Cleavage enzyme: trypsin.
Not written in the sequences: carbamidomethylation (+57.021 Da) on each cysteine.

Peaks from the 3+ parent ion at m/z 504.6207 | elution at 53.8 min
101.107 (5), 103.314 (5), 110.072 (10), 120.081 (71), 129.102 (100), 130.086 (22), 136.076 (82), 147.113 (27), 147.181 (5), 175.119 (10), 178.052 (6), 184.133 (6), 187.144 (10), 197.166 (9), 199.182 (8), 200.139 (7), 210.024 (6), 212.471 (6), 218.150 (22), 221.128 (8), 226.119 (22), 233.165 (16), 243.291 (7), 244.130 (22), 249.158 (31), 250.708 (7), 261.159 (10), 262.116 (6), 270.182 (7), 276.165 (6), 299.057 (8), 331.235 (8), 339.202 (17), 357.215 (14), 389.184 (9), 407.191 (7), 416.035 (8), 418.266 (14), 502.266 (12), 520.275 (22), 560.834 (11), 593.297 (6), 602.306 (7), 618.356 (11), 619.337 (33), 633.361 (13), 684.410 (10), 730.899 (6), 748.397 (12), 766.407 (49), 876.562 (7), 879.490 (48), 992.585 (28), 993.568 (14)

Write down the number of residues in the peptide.
It has 13 residues.

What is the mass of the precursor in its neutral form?
(m/z − 1.00728) × 3 = 1510.840 Da.

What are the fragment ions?
- 147.113: y1
- 218.150: y2
- 331.235: y3
- 418.266: y4
- 619.337: y6
- 766.407: y7
- 879.490: y8
- 992.585: y9
- 560.834: y10++
- 618.356: y11++
- 520.275: b4
- 633.361: b5
- 129.102: y1-H2O
- 130.086: y1-NH3
- 200.139: y2-H2O
- 602.306: y6-NH3
- 748.397: y7-H2O
- 502.266: b4-H2O
- 249.158: a2
- 233.165: internal LF-CO
- 244.130: internal DK
- 261.159: internal LF
- 357.215: internal DKL
- 407.191: internal YDK
- 101.107: immonium K
- 120.081: immonium F
- 136.076: immonium Y

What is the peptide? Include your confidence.
IYDKLLFNSSLAK
ID confidence: 99%
Also possible: none

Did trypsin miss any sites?
n = 1; after K4.

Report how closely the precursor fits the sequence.
Theory gives m/z 504.6205; the error is then +0.5 ppm.

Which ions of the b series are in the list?
b4 and b5.

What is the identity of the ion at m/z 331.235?
m/z 331.235 is due to y3, that is, the last 3 residues (LAK), charge 1+.